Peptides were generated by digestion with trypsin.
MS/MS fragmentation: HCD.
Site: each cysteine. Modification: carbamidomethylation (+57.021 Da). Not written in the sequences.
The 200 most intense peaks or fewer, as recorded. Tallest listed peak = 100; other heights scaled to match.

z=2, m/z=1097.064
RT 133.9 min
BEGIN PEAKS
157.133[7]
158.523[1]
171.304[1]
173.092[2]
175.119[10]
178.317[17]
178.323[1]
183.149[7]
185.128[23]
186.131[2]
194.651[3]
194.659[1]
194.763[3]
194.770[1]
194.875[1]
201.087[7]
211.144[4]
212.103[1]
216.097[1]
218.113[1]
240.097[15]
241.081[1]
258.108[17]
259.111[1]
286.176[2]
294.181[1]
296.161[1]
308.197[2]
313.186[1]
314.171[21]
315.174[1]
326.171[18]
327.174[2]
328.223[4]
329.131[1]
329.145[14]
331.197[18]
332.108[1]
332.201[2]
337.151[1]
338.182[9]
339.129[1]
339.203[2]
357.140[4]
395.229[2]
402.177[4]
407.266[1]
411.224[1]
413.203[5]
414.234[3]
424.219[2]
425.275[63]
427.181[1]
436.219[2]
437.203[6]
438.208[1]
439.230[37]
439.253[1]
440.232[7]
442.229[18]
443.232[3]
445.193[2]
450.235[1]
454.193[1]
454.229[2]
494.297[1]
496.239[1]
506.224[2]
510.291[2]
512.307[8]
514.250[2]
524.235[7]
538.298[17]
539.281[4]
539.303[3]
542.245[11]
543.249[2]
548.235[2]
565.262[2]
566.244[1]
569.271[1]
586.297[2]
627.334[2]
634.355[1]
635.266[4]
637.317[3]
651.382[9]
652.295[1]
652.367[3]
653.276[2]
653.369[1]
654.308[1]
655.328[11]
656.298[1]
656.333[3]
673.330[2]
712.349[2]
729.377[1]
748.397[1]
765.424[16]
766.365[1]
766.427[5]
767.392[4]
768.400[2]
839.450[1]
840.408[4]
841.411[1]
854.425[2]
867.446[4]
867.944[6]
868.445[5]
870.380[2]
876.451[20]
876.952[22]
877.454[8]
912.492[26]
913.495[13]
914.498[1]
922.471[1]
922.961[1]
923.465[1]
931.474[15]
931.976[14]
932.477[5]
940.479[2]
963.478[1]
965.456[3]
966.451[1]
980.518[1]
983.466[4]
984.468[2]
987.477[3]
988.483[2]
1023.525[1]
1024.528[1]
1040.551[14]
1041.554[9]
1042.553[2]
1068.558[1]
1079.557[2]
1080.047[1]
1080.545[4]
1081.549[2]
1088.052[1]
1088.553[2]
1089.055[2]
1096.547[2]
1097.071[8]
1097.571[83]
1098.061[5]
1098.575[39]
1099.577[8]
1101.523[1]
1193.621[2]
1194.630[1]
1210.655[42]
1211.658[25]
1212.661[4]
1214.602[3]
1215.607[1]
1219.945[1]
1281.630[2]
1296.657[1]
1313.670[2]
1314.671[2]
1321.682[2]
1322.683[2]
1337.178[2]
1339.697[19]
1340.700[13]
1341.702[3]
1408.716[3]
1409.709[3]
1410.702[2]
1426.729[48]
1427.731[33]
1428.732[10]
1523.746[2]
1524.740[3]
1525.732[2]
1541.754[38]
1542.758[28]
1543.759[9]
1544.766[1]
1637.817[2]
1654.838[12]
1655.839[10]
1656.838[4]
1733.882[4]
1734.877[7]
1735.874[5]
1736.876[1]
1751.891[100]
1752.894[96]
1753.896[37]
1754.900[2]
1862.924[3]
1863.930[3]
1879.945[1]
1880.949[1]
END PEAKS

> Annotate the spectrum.
m/z 157.133: a2
m/z 173.092: internal AE-CO
m/z 175.119: y1
m/z 183.149: internal PL-CO
m/z 185.128: b2
m/z 186.131: b2 isotope
m/z 201.087: internal AE
m/z 211.144: internal PL
m/z 240.097: internal EQ-H2O
m/z 258.108: internal EQ
m/z 259.111: internal EQ isotope
m/z 286.176: a3
m/z 296.161: b3-H2O
m/z 314.171: b3
m/z 315.174: b3 isotope
m/z 326.171: internal PLD
m/z 327.174: internal PLD isotope
m/z 329.145: internal AEQ
m/z 332.108: internal DSE
m/z 338.182: y2
m/z 339.203: internal QPL
m/z 413.203: internal PLDS
m/z 414.234: a4
m/z 424.219: b4-H2O
m/z 439.230: y3
m/z 440.232: y3 isotope
m/z 442.229: b4
m/z 443.232: b4 isotope
m/z 445.193: internal LDSE
m/z 454.229: internal QPLD
m/z 538.298: y4
m/z 539.281: b5
m/z 539.303: y4 isotope
m/z 542.245: internal PLDSE
m/z 543.249: internal PLDSE isotope
m/z 634.355: b6-H2O
m/z 651.382: y5
m/z 652.367: b6
m/z 653.369: b6 isotope
m/z 655.328: internal PLDSEL
m/z 656.333: internal PLDSEL isotope
m/z 748.397: y6-NH3
m/z 765.424: y6
m/z 766.427: y6 isotope
m/z 767.392: b7
m/z 768.400: b7 isotope
m/z 854.425: b8
m/z 867.446: y15-H2O++
m/z 867.944: y15-NH3++
m/z 868.445: y15-NH3++ isotope
m/z 876.451: y15++
m/z 876.952: y15++ isotope
m/z 877.454: y15++ 2nd isotope
m/z 912.492: y7
m/z 913.495: y7 isotope
m/z 914.498: y7 2nd isotope
m/z 931.474: y16-H2O++
m/z 931.976: y16-H2O++ isotope
m/z 932.477: y16-H2O++ 2nd isotope
m/z 940.479: y16++
m/z 965.456: b9-H2O
m/z 966.451: b9-H2O isotope
m/z 983.466: b9
m/z 984.468: b9 isotope
m/z 1023.525: y8-NH3
m/z 1024.528: y8-NH3 isotope
m/z 1040.551: y8
m/z 1041.554: y8 isotope
m/z 1042.553: y8 2nd isotope
m/z 1079.557: y9-H2O
m/z 1080.545: y9-NH3
m/z 1081.549: y9-NH3 isotope
m/z 1088.052: precursor-H2O++
m/z 1088.553: precursor-H2O++ isotope
m/z 1089.055: precursor-H2O++ 2nd isotope
m/z 1193.621: y10-NH3
m/z 1194.630: y10-NH3 isotope
m/z 1210.655: y10
m/z 1211.658: y10 isotope
m/z 1212.661: y10 2nd isotope
m/z 1281.630: b12
m/z 1321.682: y11-H2O
m/z 1322.683: y11-NH3
m/z 1339.697: y11
m/z 1340.700: y11 isotope
m/z 1341.702: y11 2nd isotope
m/z 1408.716: y12-H2O
m/z 1409.709: y12-H2O isotope
m/z 1410.702: y12-H2O 2nd isotope
m/z 1426.729: y12
m/z 1427.731: y12 isotope
m/z 1428.732: y12 2nd isotope
m/z 1523.746: y13-H2O
m/z 1524.740: b14-H2O
m/z 1525.732: b14-H2O isotope
m/z 1541.754: y13
m/z 1542.758: y13 isotope
m/z 1543.759: y13 2nd isotope
m/z 1544.766: y13 3rd isotope
m/z 1637.817: b15-H2O
m/z 1654.838: y14
m/z 1655.839: y14 isotope
m/z 1656.838: y14 2nd isotope
m/z 1733.882: y15-H2O
m/z 1734.877: y15-NH3
m/z 1735.874: y15-NH3 isotope
m/z 1736.876: y15-NH3 2nd isotope
m/z 1751.891: y15
m/z 1752.894: y15 isotope
m/z 1753.896: y15 2nd isotope
m/z 1754.900: y15 3rd isotope
m/z 1862.924: y16-NH3
m/z 1863.930: y16-NH3 isotope
m/z 1879.945: y16
m/z 1880.949: y16 isotope

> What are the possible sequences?
1. IAEQPLDSELGQFNLVTYR - firm, 99%

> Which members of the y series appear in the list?
y1, y2, y3, y4, y5, y6, y7, y8, y10, y11, y12, y13, y14, y15 and y16.